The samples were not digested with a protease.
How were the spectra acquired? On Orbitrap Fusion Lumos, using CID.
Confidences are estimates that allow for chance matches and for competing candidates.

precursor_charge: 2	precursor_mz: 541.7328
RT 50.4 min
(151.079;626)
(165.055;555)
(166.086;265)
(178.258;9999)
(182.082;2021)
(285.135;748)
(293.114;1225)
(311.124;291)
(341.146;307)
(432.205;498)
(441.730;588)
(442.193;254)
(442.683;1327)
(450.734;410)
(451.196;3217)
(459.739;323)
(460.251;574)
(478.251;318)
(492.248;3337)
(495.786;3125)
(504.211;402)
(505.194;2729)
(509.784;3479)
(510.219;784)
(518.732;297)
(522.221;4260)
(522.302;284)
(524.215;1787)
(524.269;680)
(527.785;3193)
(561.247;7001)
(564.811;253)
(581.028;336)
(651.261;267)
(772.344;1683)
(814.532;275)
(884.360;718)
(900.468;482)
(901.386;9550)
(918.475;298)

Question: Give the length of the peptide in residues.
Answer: The peptide is 8 residues long.

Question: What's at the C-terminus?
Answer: Tyrosine, symbol Y.

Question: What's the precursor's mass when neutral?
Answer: 1081.451 Da, obtained as 2 × (m/z − 1.00728).

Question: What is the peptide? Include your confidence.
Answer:
1. FHFEPNEY, 99%

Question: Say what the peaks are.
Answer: 182.082 -> y1, 285.135 -> b2, 293.114 -> y2-H2O, 311.124 -> y2, 341.146 -> int(EPN), 432.205 -> b3, 442.193 -> b7-H2O++, 442.683 -> b7-NH3++, 451.196 -> b7++, 504.211 -> y4-H2O, 505.194 -> y4-NH3, 522.221 -> y4, 561.247 -> b4, 651.261 -> y5, 772.344 -> b6, 884.360 -> b7-NH3, 901.386 -> b7